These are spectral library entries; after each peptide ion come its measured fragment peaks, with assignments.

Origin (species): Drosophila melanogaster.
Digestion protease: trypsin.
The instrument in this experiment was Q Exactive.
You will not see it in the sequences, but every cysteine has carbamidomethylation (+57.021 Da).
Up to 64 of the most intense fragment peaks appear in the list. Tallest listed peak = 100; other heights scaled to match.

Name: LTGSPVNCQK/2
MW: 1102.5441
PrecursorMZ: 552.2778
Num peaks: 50
106.548 4
107.540 3
110.071 4
114.830 4
116.721 4
123.943 4
129.102 20 y1-H2O
141.066 3
142.111 4
142.123 20
143.082 5
145.601 4
147.113 8 y1
152.107 9
169.133 18
171.076 6
175.119 24
187.144 39 a2
197.129 14 b2-H2O
215.139 37 b2
246.108 8 internal TGS
254.149 7 b3-H2O
263.165 4
272.172 97
280.512 4
300.121 5
348.511 5
373.186 7 y6++
373.690 10
403.135 6
408.196 6 y7-NH3++
435.202 6 y3
504.588 29
504.918 16
549.246 15 y4
571.802 7
607.318 12
648.306 8 y5
671.343 7
696.260 7
699.855 6
745.362 100 y6
768.246 60
832.245 18
833.394 12
871.407 9 y8-H2O
889.418 56 y8
990.478 9 y9
991.474 28
1001.429 7
Confidence: very high

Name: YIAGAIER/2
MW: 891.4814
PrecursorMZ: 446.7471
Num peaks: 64
101.070 2
102.055 4 imm E
110.071 2
116.071 3
119.049 3
120.081 4
129.102 12
130.087 4
133.043 2
136.075 70 imm Y
140.070 5
147.113 4
149.023 10
149.045 4
157.133 11 internal IA-CO
158.092 4 y1-NH3
167.055 17
169.052 3
173.128 8
175.119 25 y1
185.091 5
185.128 3 internal IA
187.144 2
200.103 4 internal AGA
201.124 3
213.087 4
215.139 5 internal IE-CO
226.043 2
231.114 2
243.132 6 internal IE
249.159 67 a2
260.196 2
269.124 2
277.154 10 b2
280.165 2
285.191 3
287.135 2 y2-NH3
288.203 15
335.102 5
343.998 4
359.028 25
361.026 40
417.246 15 y3
430.086 4
449.077 4
488.281 3 y4
489.273 3
528.277 5 y5-NH3
545.304 15 y5
546.297 19
547.290 20
599.320 3 y6-NH3
600.307 3
605.306 5
616.340 100 y6
618.377 6
659.371 4
660.374 12
683.025 5
690.394 4
706.315 19
719.048 78
729.423 5 y7
730.428 9
Confidence: very high

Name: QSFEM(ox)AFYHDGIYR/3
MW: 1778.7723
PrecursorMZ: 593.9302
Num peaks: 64
101.071 4 a1
110.072 22 imm H
120.081 100 imm F
126.055 4
127.087 2
129.102 4
136.076 24 imm Y
147.113 8
167.056 3
170.093 4
171.076 3
175.119 12 y1
187.145 3
198.087 7 b2-H2O
199.072 3 b2-NH3
207.113 9 internal SF-CO
217.098 4 internal SF-H2O
235.108 7 internal SF
239.094 11
244.093 2
249.123 2 internal FE-CO
259.073 2
260.198 4
277.118 7 internal FE
285.010 19
286.010 5
299.062 10
304.150 9
315.180 2
330.111 4
355.070 53
357.069 10
362.666 2
366.145 3 internal M(ox)AF
459.272 3
474.200 2 b4-H2O
508.289 38 y4
567.595 9
587.926 23 parent-H2O+++
623.315 31 y5
645.293 3
677.301 3
687.368 5
701.808 2
758.439 8
758.878 3
759.415 5
760.374 73 y6
827.874 3
870.439 3
888.460 3
923.440 29 y7
924.426 10
1070.493 20 y8
1071.526 4
1141.541 22 y9
1224.573 5 y10-CH4SO
1288.576 15 y10
1335.601 15
1399.611 11 y11-H2O
1697.770 30
1763.759 10
1790.725 3
1803.995 3
Confidence: very high